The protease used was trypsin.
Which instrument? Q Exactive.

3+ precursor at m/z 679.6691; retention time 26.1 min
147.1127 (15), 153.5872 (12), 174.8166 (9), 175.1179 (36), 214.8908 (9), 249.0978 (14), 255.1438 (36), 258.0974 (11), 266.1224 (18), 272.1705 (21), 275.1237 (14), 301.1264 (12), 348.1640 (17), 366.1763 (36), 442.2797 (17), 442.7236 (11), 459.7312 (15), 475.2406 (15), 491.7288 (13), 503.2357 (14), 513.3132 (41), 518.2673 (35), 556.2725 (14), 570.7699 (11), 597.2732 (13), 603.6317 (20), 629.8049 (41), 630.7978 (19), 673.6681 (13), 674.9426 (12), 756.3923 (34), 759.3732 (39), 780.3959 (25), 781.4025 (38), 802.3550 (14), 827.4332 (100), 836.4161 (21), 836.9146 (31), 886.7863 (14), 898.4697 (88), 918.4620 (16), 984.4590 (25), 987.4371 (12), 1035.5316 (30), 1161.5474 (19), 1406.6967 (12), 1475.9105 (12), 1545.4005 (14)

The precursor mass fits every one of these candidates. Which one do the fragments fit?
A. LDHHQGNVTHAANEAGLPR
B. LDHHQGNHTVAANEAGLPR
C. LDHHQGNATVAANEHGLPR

Answer: A, LDHHQGNVTHAANEAGLPR.

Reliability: secure
Annotated peaks:
  175.1179 y1
  272.1705 y2
  442.2797 y4
  513.3132 y5
  756.3923 y7
  827.4332 y8
  898.4697 y9
  1035.5316 y10
  518.2673 y10++
  1406.6967 y14
  836.4161 y16++
  603.6317 y17+++
  366.1763 b3
  503.2357 b4
  802.3550 b7
  255.1438 y2-NH3
  759.3732 y15-NH3++
  348.1640 b3-H2O
  984.4590 b9-H2O
  597.2732 b11-NH3++
  475.2406 a4
  673.6681 precursor-H2O+++
  266.1224 HQ internal
  275.1237 HH internal
  836.9146 y16++ iso1